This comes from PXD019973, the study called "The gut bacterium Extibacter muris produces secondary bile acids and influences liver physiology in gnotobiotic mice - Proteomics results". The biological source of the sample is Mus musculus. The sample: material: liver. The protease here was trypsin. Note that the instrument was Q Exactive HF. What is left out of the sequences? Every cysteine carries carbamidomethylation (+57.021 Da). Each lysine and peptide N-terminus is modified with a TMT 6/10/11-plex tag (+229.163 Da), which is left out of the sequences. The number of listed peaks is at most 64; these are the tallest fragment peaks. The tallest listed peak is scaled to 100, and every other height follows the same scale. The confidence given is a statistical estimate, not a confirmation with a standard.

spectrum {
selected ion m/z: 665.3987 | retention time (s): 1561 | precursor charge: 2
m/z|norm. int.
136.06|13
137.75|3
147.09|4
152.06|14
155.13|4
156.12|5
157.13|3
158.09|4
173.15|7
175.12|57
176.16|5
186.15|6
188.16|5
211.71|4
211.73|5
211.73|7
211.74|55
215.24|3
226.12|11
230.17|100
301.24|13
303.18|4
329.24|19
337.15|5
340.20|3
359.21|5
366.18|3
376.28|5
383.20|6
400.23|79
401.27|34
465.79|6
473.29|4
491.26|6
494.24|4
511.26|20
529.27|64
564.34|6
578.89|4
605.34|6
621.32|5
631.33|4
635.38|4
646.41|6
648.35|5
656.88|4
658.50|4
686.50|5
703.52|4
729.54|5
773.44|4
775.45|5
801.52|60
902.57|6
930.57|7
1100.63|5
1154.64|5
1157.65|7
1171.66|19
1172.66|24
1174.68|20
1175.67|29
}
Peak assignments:
m/z 175.12: y1
m/z 303.18: y2
m/z 400.23: y3
m/z 529.27: y4
m/z 329.24: b1
m/z 686.50: b2
m/z 801.52: b3
m/z 930.57: b4
m/z 465.79: b4²⁺
m/z 158.09: y1-NH3
m/z 383.20: y3-NH3
m/z 511.26: y4-H2O
m/z 301.24: a1
m/z 658.50: a2
m/z 902.57: a4
m/z 656.88: precursor-NH3²⁺
m/z 226.12: int(PQ)
m/z 473.29: int(KD)
m/z 230.17: cleaved tag
Top candidate: VKDEPQR
Confidence: very high
Not ruled out: n/a
Mods: only the fixed ones
Chemical formula: C52[13C]8H102N14[15N]2O17
Cleavages seen: 6 of 6
Protein: Non-histone chromosomal protein HMG-17 (Hmgn2, P09602)
Stretches of unproven order: none